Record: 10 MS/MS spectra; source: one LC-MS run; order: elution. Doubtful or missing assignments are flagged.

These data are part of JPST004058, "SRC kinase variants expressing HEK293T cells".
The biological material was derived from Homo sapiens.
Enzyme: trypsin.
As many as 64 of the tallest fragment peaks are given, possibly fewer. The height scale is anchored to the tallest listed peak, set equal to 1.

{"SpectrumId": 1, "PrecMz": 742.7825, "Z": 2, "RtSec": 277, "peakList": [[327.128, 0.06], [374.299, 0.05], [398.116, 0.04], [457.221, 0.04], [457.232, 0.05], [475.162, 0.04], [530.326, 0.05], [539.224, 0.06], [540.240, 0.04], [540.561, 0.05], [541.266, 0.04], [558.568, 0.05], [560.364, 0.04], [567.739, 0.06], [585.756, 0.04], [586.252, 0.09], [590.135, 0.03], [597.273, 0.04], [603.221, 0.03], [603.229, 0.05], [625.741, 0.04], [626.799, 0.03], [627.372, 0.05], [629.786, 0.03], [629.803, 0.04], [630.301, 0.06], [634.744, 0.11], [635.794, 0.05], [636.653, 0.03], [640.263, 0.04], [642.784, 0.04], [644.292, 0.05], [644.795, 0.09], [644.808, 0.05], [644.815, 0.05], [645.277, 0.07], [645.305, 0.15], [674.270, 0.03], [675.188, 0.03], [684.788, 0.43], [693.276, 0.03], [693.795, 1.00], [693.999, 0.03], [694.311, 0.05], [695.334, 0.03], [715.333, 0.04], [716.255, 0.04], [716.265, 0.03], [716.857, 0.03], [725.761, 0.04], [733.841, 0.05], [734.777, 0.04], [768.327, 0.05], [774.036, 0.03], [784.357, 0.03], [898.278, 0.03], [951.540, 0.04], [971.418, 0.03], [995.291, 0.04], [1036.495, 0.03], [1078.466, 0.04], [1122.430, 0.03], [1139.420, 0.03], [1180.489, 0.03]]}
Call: SEEEQS(+79.97)SSS(+79.97)VKK (medium); SEEEQS(+79.97)SS(+79.97)SVKK (very low); SEEEQSS(+79.97)SS(+79.97)VKK (very low)
What each peak is under the best match:
475.162  b4
530.326  y5-H3PO4
541.266  y4
585.756  y10-H3PO4++
603.229  b5
625.741  y10-H2O++
634.744  y10++
693.795  prec-H3PO4++
715.333  y6
784.357  y7-H3PO4
1122.430  y9-NH3
1139.420  y9

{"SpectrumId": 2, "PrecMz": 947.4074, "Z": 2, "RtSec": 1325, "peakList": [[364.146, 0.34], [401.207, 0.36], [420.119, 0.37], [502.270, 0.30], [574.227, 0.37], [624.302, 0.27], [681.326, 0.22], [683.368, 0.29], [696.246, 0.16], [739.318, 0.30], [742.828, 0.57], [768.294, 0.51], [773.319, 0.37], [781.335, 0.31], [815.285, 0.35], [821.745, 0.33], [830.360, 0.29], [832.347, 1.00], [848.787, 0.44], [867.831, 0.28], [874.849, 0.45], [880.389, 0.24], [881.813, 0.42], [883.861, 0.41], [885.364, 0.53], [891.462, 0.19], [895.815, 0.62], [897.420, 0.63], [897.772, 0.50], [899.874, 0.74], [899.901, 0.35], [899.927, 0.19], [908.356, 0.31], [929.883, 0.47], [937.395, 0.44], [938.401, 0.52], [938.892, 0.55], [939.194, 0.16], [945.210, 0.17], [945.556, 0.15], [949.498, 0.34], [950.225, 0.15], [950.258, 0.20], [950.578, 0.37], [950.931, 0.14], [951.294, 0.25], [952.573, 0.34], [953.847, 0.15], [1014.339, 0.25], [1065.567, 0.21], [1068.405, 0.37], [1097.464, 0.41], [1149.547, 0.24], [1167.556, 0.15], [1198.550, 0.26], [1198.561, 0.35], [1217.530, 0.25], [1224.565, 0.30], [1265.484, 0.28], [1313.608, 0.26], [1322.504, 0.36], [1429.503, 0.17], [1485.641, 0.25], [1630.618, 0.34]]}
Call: SLY(+79.97)HDISGDTSGDYRK (very low); S(+79.97)LYHDISGDTSGDYRK (very low)
What each peak is under the best match:
696.246  b5
938.401  prec-H2O++
938.892  prec-NH3++
1068.405  b9
1198.561  y11
1313.608  y12

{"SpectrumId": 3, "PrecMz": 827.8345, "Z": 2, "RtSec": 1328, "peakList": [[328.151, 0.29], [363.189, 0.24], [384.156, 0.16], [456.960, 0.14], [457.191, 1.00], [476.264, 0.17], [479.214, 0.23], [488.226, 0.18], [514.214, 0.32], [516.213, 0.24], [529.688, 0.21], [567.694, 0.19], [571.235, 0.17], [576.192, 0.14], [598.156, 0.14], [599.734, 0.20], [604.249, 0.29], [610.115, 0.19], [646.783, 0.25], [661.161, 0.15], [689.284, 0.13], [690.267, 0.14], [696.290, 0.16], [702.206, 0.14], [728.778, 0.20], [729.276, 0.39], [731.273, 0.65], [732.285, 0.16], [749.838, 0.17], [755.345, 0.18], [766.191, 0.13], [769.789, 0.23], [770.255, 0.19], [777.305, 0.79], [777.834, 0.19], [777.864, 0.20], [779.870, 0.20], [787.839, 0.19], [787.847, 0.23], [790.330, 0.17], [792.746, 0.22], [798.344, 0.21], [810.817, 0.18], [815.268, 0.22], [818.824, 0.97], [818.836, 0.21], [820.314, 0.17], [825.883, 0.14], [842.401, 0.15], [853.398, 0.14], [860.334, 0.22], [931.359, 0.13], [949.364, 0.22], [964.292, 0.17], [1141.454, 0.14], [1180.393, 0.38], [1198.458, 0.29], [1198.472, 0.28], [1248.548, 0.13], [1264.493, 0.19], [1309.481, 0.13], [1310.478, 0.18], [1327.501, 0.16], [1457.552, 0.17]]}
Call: TPEEGGY(+79.97)SYDISEK (medium); TPEEGGYSY(+79.97)DISEK (very low)
What each peak is under the best match:
328.151  b3
363.189  y3
457.191  b4
476.264  y4
479.214  int SYDI
514.214  b5
571.235  b6
599.734  y10++
728.778  y12++
777.305  y13++
818.824  prec-H2O++
1141.454  y9
1198.472  y10
1309.481  y11-H2O
1310.478  y11-NH3
1327.501  y11

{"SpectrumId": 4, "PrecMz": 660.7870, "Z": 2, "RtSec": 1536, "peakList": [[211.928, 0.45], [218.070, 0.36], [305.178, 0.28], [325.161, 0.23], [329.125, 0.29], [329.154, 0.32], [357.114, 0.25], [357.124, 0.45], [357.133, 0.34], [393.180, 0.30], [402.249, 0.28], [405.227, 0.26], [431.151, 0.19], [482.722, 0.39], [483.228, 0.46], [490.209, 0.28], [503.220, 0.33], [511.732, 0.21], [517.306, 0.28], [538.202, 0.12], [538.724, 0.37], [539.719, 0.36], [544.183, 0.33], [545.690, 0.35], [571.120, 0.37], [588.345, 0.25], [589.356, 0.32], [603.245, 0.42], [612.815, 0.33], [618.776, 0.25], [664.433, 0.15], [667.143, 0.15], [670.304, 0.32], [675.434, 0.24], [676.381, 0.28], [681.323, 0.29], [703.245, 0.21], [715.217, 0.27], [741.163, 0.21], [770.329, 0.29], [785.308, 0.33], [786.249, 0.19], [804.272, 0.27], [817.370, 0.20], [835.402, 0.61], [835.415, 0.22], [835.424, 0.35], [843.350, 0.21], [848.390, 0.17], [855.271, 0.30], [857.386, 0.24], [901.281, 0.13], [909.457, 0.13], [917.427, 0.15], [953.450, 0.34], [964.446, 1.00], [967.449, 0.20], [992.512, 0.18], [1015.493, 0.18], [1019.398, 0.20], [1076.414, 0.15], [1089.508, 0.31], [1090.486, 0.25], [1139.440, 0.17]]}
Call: Y(+79.97)LEC(+57.02)SALTQR (fairly high)
What each peak is:
329.125  a2
357.124  b2
482.722  y8++
483.228  y8++ isotope
517.306  y4
588.345  y5
715.217  b5-H2O
786.249  b6-H2O
804.272  b6
835.415  y7
964.446  y8

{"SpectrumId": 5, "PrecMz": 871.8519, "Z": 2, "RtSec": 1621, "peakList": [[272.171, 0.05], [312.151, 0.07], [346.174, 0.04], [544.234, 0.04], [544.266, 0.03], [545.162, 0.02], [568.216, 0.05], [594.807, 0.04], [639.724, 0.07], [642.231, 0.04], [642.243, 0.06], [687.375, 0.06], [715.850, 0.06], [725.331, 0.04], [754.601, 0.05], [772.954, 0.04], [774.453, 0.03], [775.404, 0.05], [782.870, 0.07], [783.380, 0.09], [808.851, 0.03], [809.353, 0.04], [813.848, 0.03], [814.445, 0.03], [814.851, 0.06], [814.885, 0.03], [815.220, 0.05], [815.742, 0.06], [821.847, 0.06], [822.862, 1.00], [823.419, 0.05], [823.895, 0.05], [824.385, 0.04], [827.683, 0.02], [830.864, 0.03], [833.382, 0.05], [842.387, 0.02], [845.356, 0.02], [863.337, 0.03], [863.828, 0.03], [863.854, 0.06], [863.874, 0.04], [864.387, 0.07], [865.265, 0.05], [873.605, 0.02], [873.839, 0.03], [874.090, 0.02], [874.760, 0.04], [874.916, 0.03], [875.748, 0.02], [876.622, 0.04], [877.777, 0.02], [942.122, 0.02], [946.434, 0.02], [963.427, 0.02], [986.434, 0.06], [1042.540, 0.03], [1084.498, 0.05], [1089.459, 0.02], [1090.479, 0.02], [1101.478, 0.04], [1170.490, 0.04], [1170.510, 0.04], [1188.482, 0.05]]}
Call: RGPGLYY(+79.97)VDS(+79.97)EGNR (very low); RGPGLY(+79.97)YVDS(+79.97)EGNR (very low)
What each peak is under the best match:
642.231  y5
822.862  prec-H3PO4++
863.337  prec-NH3++
986.434  b8
1101.478  b9
1170.490  b10-H3PO4

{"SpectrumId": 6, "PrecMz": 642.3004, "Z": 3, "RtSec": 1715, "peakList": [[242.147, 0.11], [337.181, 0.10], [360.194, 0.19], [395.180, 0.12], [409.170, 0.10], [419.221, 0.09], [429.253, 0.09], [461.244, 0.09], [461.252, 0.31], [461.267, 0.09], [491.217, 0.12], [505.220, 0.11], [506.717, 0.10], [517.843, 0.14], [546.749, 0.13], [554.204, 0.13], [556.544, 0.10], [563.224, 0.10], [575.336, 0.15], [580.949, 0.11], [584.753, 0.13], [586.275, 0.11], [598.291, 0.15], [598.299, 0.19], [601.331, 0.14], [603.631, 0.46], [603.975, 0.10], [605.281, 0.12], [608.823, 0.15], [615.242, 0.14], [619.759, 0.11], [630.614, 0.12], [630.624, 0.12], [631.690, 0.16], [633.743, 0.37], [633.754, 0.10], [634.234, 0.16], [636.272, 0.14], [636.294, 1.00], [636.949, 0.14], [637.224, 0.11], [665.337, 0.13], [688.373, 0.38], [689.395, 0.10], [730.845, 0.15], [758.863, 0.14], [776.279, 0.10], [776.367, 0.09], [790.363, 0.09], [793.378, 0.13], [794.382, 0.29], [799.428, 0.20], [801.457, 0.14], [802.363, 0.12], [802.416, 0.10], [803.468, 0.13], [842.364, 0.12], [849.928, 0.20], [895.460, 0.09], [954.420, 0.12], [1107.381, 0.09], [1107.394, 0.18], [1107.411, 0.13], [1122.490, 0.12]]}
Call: QIS(+79.97)DGEREELNLTANR (fairly high)
What each peak is:
242.147  b2
360.194  y3
461.244  y4
554.204  b9-NH3++
636.294  prec-H2O+++
688.373  y6
758.863  y13++
793.378  y14-H3PO4++
801.457  y7
842.364  y14++
849.928  y15-H3PO4++
1107.394  b9-NH3

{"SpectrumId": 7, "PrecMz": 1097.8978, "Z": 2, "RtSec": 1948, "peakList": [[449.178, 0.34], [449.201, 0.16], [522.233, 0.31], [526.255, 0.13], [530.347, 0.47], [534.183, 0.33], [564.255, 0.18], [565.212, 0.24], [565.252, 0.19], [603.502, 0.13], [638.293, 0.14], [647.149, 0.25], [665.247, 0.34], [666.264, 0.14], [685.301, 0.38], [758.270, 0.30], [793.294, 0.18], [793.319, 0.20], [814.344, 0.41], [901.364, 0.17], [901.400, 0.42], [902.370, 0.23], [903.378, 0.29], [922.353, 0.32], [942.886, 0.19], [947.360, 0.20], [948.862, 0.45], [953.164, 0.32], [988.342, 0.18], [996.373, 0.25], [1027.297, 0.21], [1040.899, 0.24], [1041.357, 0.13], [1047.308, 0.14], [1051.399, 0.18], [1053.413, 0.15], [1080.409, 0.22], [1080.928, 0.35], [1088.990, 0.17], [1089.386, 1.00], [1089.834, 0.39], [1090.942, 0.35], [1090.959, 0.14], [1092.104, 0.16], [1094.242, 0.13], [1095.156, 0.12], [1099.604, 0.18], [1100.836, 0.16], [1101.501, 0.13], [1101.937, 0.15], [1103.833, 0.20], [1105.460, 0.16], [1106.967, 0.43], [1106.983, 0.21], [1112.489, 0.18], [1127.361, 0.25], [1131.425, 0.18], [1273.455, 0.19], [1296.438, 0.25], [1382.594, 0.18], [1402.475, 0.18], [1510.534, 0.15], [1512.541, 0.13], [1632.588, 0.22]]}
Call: WDFDTQEEY(+79.97)SEYM(+15.99)NNK (medium); WDFDTQEEYS(+79.97)EYM(+15.99)NNK (very low)
What each peak is under the best match:
449.178  b3
522.233  y4
665.247  b5
685.301  y5
793.319  b6
814.344  y6
901.364  y7
922.353  b7
947.360  y14++
1051.399  b8
1080.409  y8-CH4SO
1089.386  prec-NH3++
1127.361  y8-NH3
1273.455  y9
1402.475  y10
1510.534  b11
1512.541  y11-H2O

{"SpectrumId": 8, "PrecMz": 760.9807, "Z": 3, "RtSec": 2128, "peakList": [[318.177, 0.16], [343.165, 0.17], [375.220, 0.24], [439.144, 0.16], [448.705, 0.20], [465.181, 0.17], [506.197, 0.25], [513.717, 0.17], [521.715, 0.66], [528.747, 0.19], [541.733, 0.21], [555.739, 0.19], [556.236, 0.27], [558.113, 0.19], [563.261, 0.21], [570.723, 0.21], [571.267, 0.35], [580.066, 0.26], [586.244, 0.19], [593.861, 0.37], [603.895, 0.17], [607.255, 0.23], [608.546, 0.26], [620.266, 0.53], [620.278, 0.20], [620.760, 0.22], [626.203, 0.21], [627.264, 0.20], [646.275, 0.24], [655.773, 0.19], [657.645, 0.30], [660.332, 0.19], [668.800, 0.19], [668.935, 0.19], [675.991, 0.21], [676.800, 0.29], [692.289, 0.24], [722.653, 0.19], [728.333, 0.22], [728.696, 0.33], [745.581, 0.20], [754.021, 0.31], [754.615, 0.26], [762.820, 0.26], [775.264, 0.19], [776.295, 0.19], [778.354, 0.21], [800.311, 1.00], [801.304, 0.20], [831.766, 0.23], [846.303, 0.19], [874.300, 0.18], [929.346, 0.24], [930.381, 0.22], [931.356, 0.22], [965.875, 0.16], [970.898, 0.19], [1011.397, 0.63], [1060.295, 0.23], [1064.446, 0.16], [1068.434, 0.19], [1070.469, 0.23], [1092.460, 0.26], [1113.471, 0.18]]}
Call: EGRPS(+79.97)GEAFVELES(+79.97)EEEVK (fairly high)
What each peak is:
375.220  y3
465.181  y7++
506.197  b9++
521.715  y8++
555.739  b10++
571.267  b11-H3PO4++
586.244  y9++
620.266  b11++
627.264  y10-NH3++
660.332  y11-H3PO4++
676.800  b12++
728.333  prec-H3PO4+++
775.264  b7-H2O
800.311  y6
846.303  b8-H2O
929.346  y7
1011.397  b9
1092.460  b10-H2O

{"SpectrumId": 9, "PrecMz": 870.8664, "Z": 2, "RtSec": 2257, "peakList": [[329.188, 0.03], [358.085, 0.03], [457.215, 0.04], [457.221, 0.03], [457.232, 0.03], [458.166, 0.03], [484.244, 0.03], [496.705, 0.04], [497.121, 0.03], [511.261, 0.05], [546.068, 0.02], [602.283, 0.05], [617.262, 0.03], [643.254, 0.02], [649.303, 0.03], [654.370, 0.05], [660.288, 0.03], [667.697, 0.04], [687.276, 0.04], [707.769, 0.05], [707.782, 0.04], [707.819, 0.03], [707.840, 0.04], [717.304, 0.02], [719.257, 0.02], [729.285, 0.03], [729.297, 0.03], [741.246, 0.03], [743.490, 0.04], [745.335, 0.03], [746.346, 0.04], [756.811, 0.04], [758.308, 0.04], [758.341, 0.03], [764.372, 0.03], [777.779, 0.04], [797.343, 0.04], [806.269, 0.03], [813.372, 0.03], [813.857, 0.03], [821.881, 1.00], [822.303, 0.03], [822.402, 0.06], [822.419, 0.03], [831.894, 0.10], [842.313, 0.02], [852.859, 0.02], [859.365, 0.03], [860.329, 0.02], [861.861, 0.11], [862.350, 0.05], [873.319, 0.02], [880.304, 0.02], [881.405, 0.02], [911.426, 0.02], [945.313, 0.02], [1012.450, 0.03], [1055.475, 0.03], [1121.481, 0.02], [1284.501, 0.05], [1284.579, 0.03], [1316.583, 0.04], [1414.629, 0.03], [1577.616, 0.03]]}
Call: DIVENYFMRDSGS(+79.97)K (low); DIVENYFMRDS(+79.97)GSK (low)
What each peak is under the best match:
457.232  b4
458.166  y4
707.819  y12-H3PO4++
717.304  b6-NH3
729.297  y6
756.811  y12++
764.372  y13-H3PO4++
821.881  prec-H3PO4++
842.313  y7-H2O
860.329  y7
861.861  prec-H2O++
862.350  prec-NH3++
881.405  b7
1012.450  b8
1284.501  y10
1414.629  y12-H3PO4
1577.616  b13-NH3

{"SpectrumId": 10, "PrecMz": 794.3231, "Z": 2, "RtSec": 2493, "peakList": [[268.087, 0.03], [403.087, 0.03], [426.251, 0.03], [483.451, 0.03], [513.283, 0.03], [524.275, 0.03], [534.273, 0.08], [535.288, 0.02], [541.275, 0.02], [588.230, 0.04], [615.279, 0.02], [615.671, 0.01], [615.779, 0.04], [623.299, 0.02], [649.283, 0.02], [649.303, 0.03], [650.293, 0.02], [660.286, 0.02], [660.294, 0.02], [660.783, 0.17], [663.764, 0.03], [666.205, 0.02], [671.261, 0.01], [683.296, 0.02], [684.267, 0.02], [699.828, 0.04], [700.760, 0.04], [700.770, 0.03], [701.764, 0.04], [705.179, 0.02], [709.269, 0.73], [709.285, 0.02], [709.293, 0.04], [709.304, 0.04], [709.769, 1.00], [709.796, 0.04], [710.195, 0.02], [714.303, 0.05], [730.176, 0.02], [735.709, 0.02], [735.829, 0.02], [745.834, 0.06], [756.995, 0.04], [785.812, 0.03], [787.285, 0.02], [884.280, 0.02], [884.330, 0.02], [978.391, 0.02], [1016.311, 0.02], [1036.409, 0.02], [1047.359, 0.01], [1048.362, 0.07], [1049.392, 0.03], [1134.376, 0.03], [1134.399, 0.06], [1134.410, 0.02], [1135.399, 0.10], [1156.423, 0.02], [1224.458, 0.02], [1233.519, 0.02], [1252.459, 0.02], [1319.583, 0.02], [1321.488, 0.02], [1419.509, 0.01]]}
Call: GLPWSC(+57.02)S(+79.97)ADEVMR (fairly high)
What each peak is:
513.283  a5
534.273  y4
541.275  b5
649.303  y5
660.286  y11-H3PO4++
683.296  b6-H2O
700.760  y11-NH3++
709.269  y11++
785.812  prec-NH3++
1036.409  y9-H3PO4
1047.359  y8
1134.399  y9